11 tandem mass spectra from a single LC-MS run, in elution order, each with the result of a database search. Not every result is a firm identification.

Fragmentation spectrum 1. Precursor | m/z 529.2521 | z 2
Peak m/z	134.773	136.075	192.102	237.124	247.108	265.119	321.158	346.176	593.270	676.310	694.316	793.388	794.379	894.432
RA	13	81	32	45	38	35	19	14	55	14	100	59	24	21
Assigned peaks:
321.158 → y2 +C[+71.0371]K
593.270 → y5 +GNT
694.316 → y6 +T
793.388 → y7 +V
894.432 → y8 +T
265.119 → b2 +YT
676.310 → y6-H2O
247.108 → b2-H2O
346.176 → b3-H2O
237.124 → a2
136.075 → Imm-Y
Peptide: YTVTGNTC[+71.0371]K
Probability correct: 75%

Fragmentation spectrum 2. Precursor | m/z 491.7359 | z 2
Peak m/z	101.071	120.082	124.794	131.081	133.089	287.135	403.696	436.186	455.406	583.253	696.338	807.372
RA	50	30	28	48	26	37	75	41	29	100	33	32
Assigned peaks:
436.186 → y3 +C[+71.0371]DK
583.253 → y4 +F
696.338 → y5 +I
287.135 → b3 +SAQ
807.372 → y6-NH3
403.696 → y6-H2O 2+
131.081 → a2
101.071 → Imm-Q
120.082 → Imm-F
Peptide: SAQIFC[+71.0371]DK
Probability correct: 40%

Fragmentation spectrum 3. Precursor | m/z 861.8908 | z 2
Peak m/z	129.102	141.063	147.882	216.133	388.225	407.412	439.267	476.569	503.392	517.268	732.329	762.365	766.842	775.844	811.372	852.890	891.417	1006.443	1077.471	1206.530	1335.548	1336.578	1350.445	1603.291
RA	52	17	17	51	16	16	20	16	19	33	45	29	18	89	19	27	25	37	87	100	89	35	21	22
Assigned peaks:
762.365 → y6
891.417 → y7 +E
1006.443 → y8 +D
1077.471 → y9 +A
1206.530 → y10 +E
1335.548 → y11 +E
732.329 → y12 2+ +K
775.844 → y13 2+ +S
811.372 → y14 2+ +A
388.225 → b4
517.268 → b5 +E
766.842 → y13-H2O 2+
852.890 → prec-H2O 2+
216.133 → internal-SK
Peptide: TASKEEADEAC[+71.0371]GWVR
Probability correct: 65%

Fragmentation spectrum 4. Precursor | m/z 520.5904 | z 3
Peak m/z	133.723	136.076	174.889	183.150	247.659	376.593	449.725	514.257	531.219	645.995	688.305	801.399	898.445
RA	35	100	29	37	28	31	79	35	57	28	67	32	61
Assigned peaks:
514.257 → y4
688.305 → y5 +C[+71.0371]
801.399 → y6 +I
898.445 → y7 +P
449.725 → y7 2+
531.219 → b5-H2O
136.076 → Imm-Y
Peptide: QDYAAIPIC[+71.0371]HETK
Probability correct: 40%

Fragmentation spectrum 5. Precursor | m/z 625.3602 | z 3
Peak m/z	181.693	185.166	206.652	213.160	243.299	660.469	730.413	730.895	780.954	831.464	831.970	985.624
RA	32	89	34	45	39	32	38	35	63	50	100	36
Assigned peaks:
985.624 → y8
730.413 → y12 2+
780.954 → y13 2+ +T
831.464 → y14 2+ +T
213.160 → b2 +VL
185.166 → a2
Peptide: VLTTSC[+71.0371]NVLLNKKELK
Probability correct: 35%

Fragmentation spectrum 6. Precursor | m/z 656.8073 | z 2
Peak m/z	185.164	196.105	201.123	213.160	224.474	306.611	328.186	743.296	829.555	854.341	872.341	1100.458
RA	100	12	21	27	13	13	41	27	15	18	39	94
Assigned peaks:
743.296 → y6
872.341 → y7 +E
1100.458 → y9 +DI
213.160 → b2 +VI
328.186 → b3 +D
854.341 → y7-H2O
185.164 → a2
Peptide: VIDIEC[+71.0371]GDYSK
Probability correct: 35%

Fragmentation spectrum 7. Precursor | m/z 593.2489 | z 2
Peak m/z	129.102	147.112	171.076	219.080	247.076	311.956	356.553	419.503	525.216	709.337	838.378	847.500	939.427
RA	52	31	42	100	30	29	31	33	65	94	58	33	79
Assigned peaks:
147.112 → y1 +K
525.216 → y4 +TC[+71.0371]C
709.337 → y6 +AL
838.378 → y7 +E
939.427 → y8 +T
247.076 → b2 +DM
129.102 → y1-H2O
219.080 → a2
Peptide: DMTEALTC[+71.0371]CK
Probability correct: 70%

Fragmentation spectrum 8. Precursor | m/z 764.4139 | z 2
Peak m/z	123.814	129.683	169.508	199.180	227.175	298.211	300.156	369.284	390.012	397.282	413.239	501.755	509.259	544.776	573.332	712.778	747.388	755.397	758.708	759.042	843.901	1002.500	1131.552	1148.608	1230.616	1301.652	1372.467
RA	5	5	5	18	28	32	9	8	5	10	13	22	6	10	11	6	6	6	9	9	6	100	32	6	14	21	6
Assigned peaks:
573.332 → y5
747.388 → y6 +C[+71.0371]
1002.500 → y9 +PAS
501.755 → y9 2+
1131.552 → y10 +E
1230.616 → y11 +V
1301.652 → y12 +A
227.175 → b2 +II
298.211 → b3 +A
397.282 → b4 +V
199.180 → a2
369.284 → a4
755.397 → prec-H2O 2+
300.156 → internal-AVE
413.239 → internal-IAVE
Peptide: IIAVEPASC[+71.0371]PSLTR
Probability correct: 40%

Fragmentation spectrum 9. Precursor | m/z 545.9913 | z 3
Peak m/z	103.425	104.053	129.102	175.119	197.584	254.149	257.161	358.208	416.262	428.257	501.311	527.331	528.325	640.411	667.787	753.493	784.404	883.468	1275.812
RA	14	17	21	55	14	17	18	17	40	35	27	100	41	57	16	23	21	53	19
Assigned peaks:
175.119 → y1 +R
428.257 → y4 +AT[-18.0106]V
527.331 → y5 +V
640.411 → y6 +I
753.493 → y7 +I
784.404 → b8
883.468 → b9 +V
257.161 → y2-NH3
254.149 → internal-VAT[-18.0106]
104.053 → Imm-M
Peptide: MAGLKPDAVIIVAT[-18.0106]VR
Probability correct: 40%

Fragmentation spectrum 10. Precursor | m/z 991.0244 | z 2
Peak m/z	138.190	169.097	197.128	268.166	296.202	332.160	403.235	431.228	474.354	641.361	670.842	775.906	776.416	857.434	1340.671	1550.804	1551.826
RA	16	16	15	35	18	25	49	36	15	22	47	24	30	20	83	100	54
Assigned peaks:
1340.671 → y11
670.842 → y11 2+
1550.804 → y13 +PL
775.906 → y13 2+
857.434 → y14 2+ +Y
197.128 → b2 +VP
268.166 → b3 +A
431.228 → b4 +Y
641.361 → b6 +PL
169.097 → internal-PA
332.160 → internal-PAY
Peptide: VPAYPLPENLQDDIIQR
Probability correct: 90%
Modifications: none | Calculated mass: 1980.0316 Da | Matched intensity: 70% | Backbone bonds with an ion: 4 of 16

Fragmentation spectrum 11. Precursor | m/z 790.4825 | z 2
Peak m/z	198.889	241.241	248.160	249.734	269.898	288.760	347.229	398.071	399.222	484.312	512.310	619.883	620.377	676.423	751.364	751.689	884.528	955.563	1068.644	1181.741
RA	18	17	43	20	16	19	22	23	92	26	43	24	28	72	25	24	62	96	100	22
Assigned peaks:
248.160 → y2 +TK
347.229 → y3 +V
884.528 → y8
955.563 → y9 +A
1068.644 → y10 +I
1181.741 → y11 +I
619.883 → y12 2+ +G
676.423 → y13 2+ +L
399.222 → b4
512.310 → b5 +I
484.312 → a5
Peptide: IDLGIIAGQRPVVTK
Probability correct: 99%
Modifications: none | Calculated mass: 1578.9457 Da | Matched intensity: 76% | Backbone bonds with an ion: 8 of 14

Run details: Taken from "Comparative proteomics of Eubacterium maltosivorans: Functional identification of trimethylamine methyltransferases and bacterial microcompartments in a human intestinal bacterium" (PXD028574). Organism: Eubacterium maltosivorans. Cell pellets were sonicated, reduced (DTT), denatured (urea), alkylated (acrylamide), cleaned up by PAC on speedbeads, trypsin-digested overnight; peptides analysed by nanoLC-MS/MS on an Orbitrap Exploris 480. The sample: material: cells; medium: basal medium with 2.5 g/L peptone and 2.5 g/L yeast extract; time: late exponential phase. Proteins were digested with trypsin. Acquisition: HCD on Orbitrap Exploris 480.